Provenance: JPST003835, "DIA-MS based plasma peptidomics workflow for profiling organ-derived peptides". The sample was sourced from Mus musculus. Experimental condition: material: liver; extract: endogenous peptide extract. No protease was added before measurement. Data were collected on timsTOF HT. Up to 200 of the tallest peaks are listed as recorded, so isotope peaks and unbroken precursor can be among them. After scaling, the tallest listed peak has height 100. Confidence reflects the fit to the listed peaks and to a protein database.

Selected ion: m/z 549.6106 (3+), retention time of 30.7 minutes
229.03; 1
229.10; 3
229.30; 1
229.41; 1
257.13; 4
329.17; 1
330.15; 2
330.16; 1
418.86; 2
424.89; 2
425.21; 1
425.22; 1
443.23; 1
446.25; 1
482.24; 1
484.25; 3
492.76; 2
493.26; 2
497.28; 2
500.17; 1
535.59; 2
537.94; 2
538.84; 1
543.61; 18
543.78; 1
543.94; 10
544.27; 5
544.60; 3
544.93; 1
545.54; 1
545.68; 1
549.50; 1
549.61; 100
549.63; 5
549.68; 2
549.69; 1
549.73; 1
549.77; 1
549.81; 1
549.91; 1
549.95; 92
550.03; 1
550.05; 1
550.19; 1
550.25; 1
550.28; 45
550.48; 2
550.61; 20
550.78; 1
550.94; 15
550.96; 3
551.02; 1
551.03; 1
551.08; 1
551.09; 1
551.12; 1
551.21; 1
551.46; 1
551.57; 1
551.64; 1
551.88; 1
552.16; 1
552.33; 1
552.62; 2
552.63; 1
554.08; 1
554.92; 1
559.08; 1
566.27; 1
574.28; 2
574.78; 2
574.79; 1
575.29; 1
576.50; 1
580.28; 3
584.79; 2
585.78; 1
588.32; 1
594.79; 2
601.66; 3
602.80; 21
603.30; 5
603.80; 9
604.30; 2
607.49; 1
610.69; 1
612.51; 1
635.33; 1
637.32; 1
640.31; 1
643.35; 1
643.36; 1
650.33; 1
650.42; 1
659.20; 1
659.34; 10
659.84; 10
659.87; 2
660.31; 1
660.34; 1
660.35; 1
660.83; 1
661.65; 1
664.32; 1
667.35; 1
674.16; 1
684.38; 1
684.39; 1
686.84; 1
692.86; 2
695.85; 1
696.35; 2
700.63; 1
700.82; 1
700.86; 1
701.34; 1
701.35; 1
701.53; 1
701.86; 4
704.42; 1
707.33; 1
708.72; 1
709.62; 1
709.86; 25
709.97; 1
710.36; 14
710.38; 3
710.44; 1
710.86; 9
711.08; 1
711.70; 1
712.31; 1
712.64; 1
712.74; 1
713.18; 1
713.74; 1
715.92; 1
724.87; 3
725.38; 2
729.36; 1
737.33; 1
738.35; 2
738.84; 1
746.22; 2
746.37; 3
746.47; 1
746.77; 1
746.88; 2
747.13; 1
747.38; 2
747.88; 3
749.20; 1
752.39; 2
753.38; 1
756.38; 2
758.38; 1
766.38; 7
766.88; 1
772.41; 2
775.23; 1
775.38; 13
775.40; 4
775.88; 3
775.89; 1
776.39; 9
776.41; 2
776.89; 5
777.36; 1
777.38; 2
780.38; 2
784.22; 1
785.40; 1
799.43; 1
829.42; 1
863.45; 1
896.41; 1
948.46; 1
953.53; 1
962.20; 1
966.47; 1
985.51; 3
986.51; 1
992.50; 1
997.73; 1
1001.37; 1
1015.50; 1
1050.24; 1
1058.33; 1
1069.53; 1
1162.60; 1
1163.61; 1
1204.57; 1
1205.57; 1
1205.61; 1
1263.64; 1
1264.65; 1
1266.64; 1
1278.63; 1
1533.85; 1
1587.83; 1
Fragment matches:
257.13: y2+
684.38: y6+
492.76: y8++
574.28: y9++
1204.57: y10+
602.80: y10++
659.34: y11++
709.86: y12++
775.38: y13++
229.10: b2+
330.15: b3+
443.23: b4+
695.85: b12++
746.37: b13++
667.35: y6-NH3+
966.47: y8-H2O+
650.33: y11-H2O++
700.86: y12-H2O++
701.35: y12-NH3++
766.38: y13-H2O++
425.21: b4-H2O+
482.24: b5-H2O+
686.84: b12-H2O++
543.61: parent-H2O+++
549.61: parent+++
493.26: y8++ M+1
543.94: parent-H2O+++ M+1
544.27: parent-H2O+++ M+2
574.78: y9++ M+1
574.79: y9++ M+1
575.29: y9++ M+2
603.30: y10++ M+1
659.84: y11++ M+1
660.34: y11++ M+2
696.35: b12++ M+1
710.36: y12++ M+1
710.86: y12++ M+2
766.88: y13-H2O++ M+1
775.88: y13++ M+1
1205.57: y10+ M+1
Ranking:
* PMTLGYWNTRGLTH (confident, 99%)
Share of listed intensity explained: 44%; Bond coverage: 9 of 13; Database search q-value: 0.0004; Organism: Mus musculus; Precursor neutral mass: 1645.810 Da; Residues the ladder does not order: W7-N8, T9-L12